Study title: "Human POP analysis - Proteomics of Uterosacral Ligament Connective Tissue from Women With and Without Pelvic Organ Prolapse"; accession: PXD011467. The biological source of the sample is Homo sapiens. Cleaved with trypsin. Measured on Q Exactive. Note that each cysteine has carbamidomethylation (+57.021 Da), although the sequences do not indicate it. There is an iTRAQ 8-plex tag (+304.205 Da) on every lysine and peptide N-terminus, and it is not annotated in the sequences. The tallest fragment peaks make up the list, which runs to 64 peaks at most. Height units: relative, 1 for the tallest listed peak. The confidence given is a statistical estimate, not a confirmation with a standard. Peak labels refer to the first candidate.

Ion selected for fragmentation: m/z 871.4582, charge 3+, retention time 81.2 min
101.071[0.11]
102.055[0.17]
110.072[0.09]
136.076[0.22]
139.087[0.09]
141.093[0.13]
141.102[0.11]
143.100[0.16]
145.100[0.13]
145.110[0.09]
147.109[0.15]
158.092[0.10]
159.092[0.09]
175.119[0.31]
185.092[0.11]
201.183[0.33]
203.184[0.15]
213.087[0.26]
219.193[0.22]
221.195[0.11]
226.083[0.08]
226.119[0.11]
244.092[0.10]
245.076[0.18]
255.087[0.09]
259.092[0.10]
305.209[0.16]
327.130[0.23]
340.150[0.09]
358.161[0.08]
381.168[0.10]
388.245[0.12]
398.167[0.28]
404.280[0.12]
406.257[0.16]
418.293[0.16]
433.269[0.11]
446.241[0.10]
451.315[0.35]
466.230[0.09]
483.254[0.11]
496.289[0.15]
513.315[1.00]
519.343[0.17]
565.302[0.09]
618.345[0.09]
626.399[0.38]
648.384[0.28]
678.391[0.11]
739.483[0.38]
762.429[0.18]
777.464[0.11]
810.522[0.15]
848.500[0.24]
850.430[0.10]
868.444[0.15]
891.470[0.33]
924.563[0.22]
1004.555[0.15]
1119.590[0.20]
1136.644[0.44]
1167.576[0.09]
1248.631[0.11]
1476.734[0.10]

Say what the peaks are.
175.119 y1
513.315 y5
626.399 y6
739.483 y7
810.522 y8
924.563 y9
1136.644 y11
406.257 b1
519.343 b2
648.384 b3
762.429 b4
891.470 b5
1004.555 b6
1119.590 b7
1248.631 b8
1476.734 b10
158.092 y1-NH3
496.289 y5-NH3
185.092 int(DP-CO)
213.087 int(DP)
226.083 int(EN-H2O)
226.119 int(PAG)
244.092 int(EN)
245.076 int(DE)
327.130 int(PDN)
340.150 int(ELD-H2O)
358.161 int(ELD)
398.167 int(PDNA)
102.055 immonium E

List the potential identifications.
TLENELDELDPDNALLPAGLR
Match confidence: very high, 99%
Not ruled out: nothing close

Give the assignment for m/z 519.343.
m/z 519.343 represents b2, namely the first 2 residues (TL), charge 1+.

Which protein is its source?
Tropomodulin-1 (TMOD1, P28289), residues 29 to 49.